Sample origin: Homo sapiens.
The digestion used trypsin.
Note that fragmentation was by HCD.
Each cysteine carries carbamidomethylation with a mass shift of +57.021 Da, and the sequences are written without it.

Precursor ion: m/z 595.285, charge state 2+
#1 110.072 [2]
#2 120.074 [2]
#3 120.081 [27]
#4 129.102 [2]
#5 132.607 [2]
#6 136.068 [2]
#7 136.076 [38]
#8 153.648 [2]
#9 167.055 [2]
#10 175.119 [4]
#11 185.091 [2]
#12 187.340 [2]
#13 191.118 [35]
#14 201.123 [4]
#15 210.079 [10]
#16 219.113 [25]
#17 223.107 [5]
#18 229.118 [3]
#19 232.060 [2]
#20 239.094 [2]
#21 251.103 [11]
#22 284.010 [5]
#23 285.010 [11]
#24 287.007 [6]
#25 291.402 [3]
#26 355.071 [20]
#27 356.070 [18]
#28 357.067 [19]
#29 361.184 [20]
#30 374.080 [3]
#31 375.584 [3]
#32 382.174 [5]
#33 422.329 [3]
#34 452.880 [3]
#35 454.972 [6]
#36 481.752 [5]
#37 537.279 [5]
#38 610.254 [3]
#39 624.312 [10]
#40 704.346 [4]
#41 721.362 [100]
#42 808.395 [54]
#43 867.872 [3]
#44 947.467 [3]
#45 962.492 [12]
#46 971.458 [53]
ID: AFYSPSSFQR (confidence 99%)
Modifications: none | Formula: C55H76N14O16 | Cleavages seen: 6 of 9 | Protein: Zinc finger protein 491 (ZNF491, Q8N8L2) | Taxon: Homo sapiens | Neutral mass: 1188.555 Da | Order not shown by the fragments: A1-F2, S7-Q9
What each peak is: 721.362: y(6), 808.395: y(7), 971.458: y(8), 136.076: immonium Y, 191.118: a(2), 120.081: immonium F, 219.113: b(2), 361.184: y(6)++, 251.103: internal-YS, 624.312: y(5), 223.107: internal-YS-CO, 382.174: b(3), 537.279: y(4), 175.119: y(1), 185.091: internal-SP